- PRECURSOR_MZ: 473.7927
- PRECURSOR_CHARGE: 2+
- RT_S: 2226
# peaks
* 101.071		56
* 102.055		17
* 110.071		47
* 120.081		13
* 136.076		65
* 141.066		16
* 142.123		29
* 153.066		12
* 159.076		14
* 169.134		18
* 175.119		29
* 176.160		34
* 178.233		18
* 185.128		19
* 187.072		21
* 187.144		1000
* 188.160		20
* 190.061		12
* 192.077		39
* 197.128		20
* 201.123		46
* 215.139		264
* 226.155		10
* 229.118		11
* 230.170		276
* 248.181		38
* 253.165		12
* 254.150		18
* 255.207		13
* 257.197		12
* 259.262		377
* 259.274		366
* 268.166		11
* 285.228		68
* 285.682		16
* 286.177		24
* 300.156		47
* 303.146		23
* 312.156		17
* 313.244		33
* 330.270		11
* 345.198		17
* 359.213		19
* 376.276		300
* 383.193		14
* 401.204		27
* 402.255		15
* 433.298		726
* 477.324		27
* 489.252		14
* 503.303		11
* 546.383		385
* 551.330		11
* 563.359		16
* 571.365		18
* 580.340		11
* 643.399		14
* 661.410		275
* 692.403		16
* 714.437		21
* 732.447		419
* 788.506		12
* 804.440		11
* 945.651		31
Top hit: TLADLGK(tmt)
Assignment confidence: secure, 98%
Elemental formula: C39[13C]4H76N9[15N]O13
Calculated mass: 945.5698 Da
Neutral mass: 945.571 Da
Annotated peaks:
376.28: y1
433.30: y2
546.38: y3
661.41: y4
732.45: y5
215.14: b2
286.18: b3
401.20: b4
643.40: y4-H2O
714.44: y5-H2O
197.13: b2-H2O
268.17: b3-H2O
383.19: b4-H2O
187.14: a2
159.08: int AD-CO
185.13: int LA
187.07: int AD
201.12: int DL-CO
229.12: int DL
300.16: int LAD
230.17: whole tag

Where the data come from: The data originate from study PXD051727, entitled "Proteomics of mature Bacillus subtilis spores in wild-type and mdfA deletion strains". The material is from Bacillus subtilis PY79. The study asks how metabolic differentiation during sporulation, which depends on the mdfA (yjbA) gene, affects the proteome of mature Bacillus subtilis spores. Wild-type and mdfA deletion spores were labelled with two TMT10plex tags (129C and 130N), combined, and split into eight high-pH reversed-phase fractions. Experimental condition: strain: PY79; material: mature spores; extract: high pH reversed-phase peptide fraction; fraction: 2. Proteolysis: trypsin. Which instrument? Orbitrap Fusion.